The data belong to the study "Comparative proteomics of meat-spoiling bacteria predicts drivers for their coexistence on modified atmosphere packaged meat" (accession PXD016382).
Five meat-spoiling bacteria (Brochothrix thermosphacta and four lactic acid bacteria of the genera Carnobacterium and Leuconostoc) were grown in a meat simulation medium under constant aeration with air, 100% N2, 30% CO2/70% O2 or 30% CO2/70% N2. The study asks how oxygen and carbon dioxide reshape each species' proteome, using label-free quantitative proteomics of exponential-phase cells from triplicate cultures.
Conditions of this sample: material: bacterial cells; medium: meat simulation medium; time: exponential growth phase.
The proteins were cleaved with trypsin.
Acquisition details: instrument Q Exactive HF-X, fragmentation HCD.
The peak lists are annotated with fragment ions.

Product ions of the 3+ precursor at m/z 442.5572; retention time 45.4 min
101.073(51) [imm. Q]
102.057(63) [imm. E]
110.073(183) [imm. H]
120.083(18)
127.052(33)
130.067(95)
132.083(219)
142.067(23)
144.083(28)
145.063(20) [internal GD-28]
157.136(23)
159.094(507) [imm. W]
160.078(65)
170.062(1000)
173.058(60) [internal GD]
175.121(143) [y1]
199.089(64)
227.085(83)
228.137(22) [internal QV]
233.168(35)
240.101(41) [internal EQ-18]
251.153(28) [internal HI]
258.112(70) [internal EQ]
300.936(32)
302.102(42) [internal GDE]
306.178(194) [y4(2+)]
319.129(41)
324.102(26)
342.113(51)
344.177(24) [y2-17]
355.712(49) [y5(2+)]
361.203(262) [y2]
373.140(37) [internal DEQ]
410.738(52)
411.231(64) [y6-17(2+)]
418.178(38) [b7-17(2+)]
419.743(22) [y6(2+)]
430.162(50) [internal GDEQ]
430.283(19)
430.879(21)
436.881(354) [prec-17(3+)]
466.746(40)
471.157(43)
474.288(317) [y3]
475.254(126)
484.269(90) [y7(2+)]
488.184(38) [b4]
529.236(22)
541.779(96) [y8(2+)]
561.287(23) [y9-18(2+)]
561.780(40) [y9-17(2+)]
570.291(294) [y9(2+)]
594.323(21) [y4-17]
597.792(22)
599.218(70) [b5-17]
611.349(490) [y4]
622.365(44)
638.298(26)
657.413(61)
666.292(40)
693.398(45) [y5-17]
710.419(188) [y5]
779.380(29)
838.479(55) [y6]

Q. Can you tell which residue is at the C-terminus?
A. R, arginine.

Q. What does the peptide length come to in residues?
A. The peptide is 10 residues long.

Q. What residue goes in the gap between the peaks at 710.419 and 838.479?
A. The gap amounts to 128.060; the matching residue is glutamine (Q) at residue mass 128.059.

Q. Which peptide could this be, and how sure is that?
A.
1. WGDEQVHIWR: almost certain, 99%

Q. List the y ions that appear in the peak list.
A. y1, y2, y3, y4, y5, y6, y7, y8 and y9.

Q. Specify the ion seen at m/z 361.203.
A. The identity of the m/z 361.203 peak is y2: the last 2 residues (WR), charge 1+.

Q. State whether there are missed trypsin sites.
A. Zero.

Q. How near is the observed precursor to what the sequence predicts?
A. The theoretical value, m/z 442.5510, yields a relative error of +13.9 ppm.